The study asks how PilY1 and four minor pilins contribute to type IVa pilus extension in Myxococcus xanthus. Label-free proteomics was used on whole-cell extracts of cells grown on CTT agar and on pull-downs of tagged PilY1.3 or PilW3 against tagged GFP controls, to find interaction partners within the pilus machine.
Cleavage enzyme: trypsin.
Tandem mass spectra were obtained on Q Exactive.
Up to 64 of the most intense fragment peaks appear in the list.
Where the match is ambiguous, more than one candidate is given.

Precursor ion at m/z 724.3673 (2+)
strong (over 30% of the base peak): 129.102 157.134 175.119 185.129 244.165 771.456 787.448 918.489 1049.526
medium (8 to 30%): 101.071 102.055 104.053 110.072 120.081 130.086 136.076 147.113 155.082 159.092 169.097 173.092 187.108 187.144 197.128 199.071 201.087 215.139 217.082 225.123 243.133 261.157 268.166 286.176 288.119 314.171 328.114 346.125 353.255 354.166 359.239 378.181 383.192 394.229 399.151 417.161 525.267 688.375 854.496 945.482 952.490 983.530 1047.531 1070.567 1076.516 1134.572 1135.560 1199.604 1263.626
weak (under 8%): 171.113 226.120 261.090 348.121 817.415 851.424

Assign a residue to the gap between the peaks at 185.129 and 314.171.
The spacing of 129.042 matches glutamate (E), whose residue mass is 129.043.

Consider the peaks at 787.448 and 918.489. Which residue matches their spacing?
For a gap of 131.041, the match is methionine (M), with residue mass 131.040.

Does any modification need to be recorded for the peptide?
Yes. Modification entry: oxidation on M10.

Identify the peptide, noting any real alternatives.
IAESEMPALM(ox)AIR
Estimated confidence: 0.90
Alternatives: IAESEM(ox)PALMAIR (0.10)
Localization is not certain.

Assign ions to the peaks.
- 185.129: b2
- 787.448: y7
- 157.134: a2
- 175.119: y1
- 918.489: y8
- 102.055: imm. E
- 286.176: a3
- 1070.567: y10-CH4SO
- 1134.572: y10
- 314.171: b3
- 854.496: y8-CH4SO
- 328.114: internal ESE-H2O
- 104.053: imm. M
- 346.125: internal ESE
- 1047.531: y9
- 359.239: y3
- 394.229: y7++
- 1199.604: y11-CH4SO
- 983.530: y9-CH4SO
- 417.161: internal AESE
- 383.192: b4-H2O
- 288.119: internal AES
- 348.121: internal SEM

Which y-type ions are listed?
y1, y3, y7, y8, y9 and y10.